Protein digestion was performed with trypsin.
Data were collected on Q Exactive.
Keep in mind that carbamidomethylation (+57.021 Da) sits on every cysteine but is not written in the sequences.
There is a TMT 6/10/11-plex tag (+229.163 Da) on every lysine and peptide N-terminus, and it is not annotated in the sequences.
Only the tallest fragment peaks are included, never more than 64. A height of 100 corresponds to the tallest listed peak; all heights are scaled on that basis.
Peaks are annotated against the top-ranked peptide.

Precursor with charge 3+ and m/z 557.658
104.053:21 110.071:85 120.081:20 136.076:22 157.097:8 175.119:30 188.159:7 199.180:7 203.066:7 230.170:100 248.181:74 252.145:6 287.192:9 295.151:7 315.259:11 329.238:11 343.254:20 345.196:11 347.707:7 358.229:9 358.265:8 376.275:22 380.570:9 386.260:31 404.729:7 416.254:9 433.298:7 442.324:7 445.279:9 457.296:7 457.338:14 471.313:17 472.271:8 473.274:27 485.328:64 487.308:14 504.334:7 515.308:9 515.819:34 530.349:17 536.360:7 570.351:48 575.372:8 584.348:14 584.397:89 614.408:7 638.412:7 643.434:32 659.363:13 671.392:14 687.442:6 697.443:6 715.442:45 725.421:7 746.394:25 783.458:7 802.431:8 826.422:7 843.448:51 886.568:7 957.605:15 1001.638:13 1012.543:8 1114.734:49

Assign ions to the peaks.
175.119 is y1, 659.363 is y5, 746.394 is y6, 843.448 is y7, 287.192 is b1, 386.260 is b2, 485.328 is b3, 584.397 is b4, 715.442 is b5, 295.151 is y2-NH3, 826.422 is y7-NH3, 358.265 is a2, 457.338 is a3, 687.442 is a5, 104.053 is immonium M, 110.071 is immonium H, 136.076 is immonium Y, 230.170 is intact tag

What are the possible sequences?
1. GVVVMIPSYALHR (confidence 0.99)

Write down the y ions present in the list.
y1, y5, y6 and y7.